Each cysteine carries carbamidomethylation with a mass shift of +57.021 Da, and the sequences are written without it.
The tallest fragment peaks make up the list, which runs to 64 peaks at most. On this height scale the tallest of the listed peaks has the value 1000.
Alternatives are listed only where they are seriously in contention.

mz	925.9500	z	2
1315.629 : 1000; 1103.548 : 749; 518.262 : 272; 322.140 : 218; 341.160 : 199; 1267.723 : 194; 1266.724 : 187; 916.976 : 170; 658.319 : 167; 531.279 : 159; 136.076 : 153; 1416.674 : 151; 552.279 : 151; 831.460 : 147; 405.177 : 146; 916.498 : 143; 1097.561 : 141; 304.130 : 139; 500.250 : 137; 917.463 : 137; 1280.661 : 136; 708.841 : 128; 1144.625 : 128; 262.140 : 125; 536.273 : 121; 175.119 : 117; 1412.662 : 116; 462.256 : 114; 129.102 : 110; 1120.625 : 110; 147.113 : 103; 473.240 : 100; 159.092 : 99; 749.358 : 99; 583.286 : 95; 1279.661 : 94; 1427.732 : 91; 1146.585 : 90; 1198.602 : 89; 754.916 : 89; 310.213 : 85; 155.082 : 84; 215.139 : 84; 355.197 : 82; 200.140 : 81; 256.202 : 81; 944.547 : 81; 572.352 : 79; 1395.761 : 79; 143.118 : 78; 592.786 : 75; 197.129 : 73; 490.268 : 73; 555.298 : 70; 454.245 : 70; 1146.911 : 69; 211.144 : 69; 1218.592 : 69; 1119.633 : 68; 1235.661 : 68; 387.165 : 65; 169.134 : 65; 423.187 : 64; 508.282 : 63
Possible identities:
  YGTLTPDPGSIFENSPR [99%]
Elemental formula: C82H123N21O28
Precursor mass error: +0.4 ppm
Neutral mass: 1849.885 Da
Order not fixed by the main ion series: Y1-T3, P6-D7, P8-I11, F12-P16
Identified fragments:
1315.629	y12
1103.548	y10
518.262	b5-H2O
322.140	b3
658.319	y12++
136.076	immonium Y
1416.674	y13
552.279	y10++
304.130	b3-H2O
708.841	y13++
536.273	b5
175.119	y1
749.358	y6
155.082	PG internal
215.139	TL internal
355.197	PGSI internal
197.129	TL-H2O internal

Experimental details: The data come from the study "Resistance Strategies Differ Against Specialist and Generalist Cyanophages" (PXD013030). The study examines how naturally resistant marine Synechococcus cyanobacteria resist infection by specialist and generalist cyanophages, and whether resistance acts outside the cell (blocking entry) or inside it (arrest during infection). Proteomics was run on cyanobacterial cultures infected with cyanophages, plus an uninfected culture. Sample details: organism: Synechococcus; treatment: cyanophage infection. Proteolysis: trypsin. Measured on Q Exactive (HCD).